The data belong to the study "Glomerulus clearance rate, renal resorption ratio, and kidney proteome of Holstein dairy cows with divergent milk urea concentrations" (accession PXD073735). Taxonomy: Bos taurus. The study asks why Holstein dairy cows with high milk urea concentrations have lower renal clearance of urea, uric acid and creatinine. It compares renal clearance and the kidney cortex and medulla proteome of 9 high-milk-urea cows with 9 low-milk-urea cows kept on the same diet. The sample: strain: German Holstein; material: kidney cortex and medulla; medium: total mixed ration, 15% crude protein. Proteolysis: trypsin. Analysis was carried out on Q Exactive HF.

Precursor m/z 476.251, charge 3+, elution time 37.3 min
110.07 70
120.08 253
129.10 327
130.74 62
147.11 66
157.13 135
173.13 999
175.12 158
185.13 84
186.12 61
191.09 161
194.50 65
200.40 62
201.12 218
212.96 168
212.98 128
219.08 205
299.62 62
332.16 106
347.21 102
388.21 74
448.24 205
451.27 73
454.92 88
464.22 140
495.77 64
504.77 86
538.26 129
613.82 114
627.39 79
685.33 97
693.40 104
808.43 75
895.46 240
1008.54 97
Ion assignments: 175.12 y1, 451.27 y3, 693.40 y6, 347.21 y6^2+, 808.43 y7, 895.46 y8, 448.24 y8^2+, 1008.54 y9, 504.77 y9^2+, 613.82 y11^2+, 201.12 b2, 495.77 y9-H2O^2+, 173.13 a2, 157.13 internal AL-CO, 185.13 internal AL, 186.12 internal GK, 191.09 internal M[Oxidation]A-CO, 219.08 internal M[Oxidation]A, 332.16 internal IM[Oxidation]A
ID: SIM[Oxidation]ALSDGGKLYR
Probability: 0.99
PTMs: oxidation on M3 | Chemical formula: C61H103N17O20S | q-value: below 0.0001 | From protein: Calbindin (CALB1, P04467) | Position in protein: 237-249 | Taxon: Bos taurus | Residues whose order the peaks leave open: S1-I2, M3-A4, G8-K10, L11-Y12